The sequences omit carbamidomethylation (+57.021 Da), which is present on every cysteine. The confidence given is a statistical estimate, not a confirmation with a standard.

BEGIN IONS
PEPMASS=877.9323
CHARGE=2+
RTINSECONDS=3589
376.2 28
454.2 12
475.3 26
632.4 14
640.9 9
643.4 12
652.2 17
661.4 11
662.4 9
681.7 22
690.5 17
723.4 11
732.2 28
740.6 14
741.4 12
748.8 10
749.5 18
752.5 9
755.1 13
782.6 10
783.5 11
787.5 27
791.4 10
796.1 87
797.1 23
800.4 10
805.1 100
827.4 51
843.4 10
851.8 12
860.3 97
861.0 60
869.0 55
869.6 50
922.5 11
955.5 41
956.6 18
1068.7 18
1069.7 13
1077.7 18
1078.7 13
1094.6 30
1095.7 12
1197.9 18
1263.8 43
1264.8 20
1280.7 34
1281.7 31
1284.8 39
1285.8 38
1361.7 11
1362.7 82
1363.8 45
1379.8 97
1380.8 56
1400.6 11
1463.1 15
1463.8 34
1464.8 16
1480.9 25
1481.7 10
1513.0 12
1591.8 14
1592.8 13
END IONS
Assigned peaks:
m/z 376.2: y3+ +TQQ
m/z 475.3: y4+ +V
m/z 661.4: y6+ +GE
m/z 827.4: y7+ +R[+10.0083]
m/z 955.5: y8+ +Q
m/z 1068.7: y9+ +I
m/z 1284.8: y11+ +SE
m/z 800.4: b7+
m/z 1094.6: b9+ +QR[+10.0083]
m/z 1280.7: b11+ +GE
m/z 640.9: b11++
m/z 1379.8: b12+ +V
m/z 690.5: b12++
m/z 1480.9: b13+ +T
m/z 783.5: b7-NH3+
m/z 1361.7: b12-H2O+
m/z 1362.7: b12-NH3+
m/z 1463.8: b13-NH3+
m/z 1591.8: b14-NH3+
m/z 805.1: b14++ or y14-H2O++
m/z 869.0: precursor-H2O++
m/z 956.6: y8+ 13C
m/z 1069.7: y9+ 13C
m/z 1095.7: b9+ 13C
m/z 1281.7: b11+ 13C
m/z 1285.8: y11+ 13C
m/z 1363.8: b12-NH3+ 13C
m/z 1380.8: b12+ 13C
m/z 1464.8: b13-NH3+ 13C
m/z 1481.7: b13+ 13C
m/z 1592.8: b14-NH3+ 13C
Proposed peptide: QNLDSEIQR[+10.0083]GEVTQQ (very strong, 99%)
Modifications: a heavy SILAC label on R9
Elemental formula: C64[13C]6H117N19[15N]4O29
Theoretical neutral mass: 1753.8470 Da
Cleavages seen: 8 of 14
Protein match: Uncharacterized protein (NWMN_2484, A0A0H3KJ09)
Residues the ladder does not order: Q1-D4, S5-E6, G10-E11

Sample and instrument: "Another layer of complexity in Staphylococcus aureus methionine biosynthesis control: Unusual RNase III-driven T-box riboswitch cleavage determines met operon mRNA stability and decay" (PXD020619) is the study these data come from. The sample material stems from Staphylococcus aureus subsp. aureus str. Newman. The enzyme used for digestion was trypsin. The technique used to fragment the peptides was CID. The fragment scans are low resolution (about ±0.5 m/z).